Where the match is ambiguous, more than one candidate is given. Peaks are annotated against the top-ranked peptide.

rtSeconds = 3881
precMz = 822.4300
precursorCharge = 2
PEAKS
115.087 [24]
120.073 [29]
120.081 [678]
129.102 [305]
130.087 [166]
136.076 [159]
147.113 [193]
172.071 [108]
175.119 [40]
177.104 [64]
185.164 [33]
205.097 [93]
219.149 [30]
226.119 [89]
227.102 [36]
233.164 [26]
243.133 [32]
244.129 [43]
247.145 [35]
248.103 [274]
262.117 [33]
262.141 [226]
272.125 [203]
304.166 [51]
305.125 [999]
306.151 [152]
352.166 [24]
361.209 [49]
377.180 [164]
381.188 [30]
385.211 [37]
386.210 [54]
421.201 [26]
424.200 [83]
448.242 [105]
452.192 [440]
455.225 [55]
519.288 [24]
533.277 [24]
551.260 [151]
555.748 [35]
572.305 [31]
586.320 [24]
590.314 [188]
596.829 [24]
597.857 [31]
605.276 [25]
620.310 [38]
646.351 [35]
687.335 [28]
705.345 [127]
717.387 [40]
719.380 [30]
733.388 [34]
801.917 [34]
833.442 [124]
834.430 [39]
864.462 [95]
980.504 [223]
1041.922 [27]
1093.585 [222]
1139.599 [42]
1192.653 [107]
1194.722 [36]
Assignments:
305.125	b3
120.081	imm. F
452.192	b4
129.102	y1-H2O
248.103	b2
262.141	y2
980.504	y9
1093.585	y10
147.113	y1
590.314	y6
130.087	y1-NH3
551.260	b5
705.345	y7
833.442	y8
1192.653	y11
448.242	y4
205.097	FG internal
424.200	a4
177.104	FG-CO internal
304.166	GFV internal
361.209	y3
244.129	y2-H2O
247.145	FV internal
572.305	y6-H2O
219.149	FV-CO internal
687.335	y7-H2O
596.829	y11++
352.166	FGF internal
Likeliest peptide: [Carbamyl]-GFGFVLFKDAASVDK - 90%
Chemical formula: C77H114N18O22
Monoisotopic mass: 1642.8355 Da
Precursor mass error: +6.0 ppm
Bond coverage: 12 of 14
From protein: Heterogeneous nuclear ribonucleoprotein D-like (HNRNPDL, O14979)
Organism: Homo sapiens
Observed mass: 1642.845 Da

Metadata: Species sampled: Homo sapiens. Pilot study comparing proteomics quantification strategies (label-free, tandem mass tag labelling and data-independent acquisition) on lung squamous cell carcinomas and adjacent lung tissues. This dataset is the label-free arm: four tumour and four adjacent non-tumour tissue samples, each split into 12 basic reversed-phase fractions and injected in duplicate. Sample details: material: lung tissue; clinical group: lung squamous cell carcinoma tumor; method: label-free LC-MS/MS, Q Exactive, basic reversed-phase fractionation; fraction: bRPLC fraction 02. The proteins were cleaved with trypsin. The spectra were recorded with HCD fragmentation.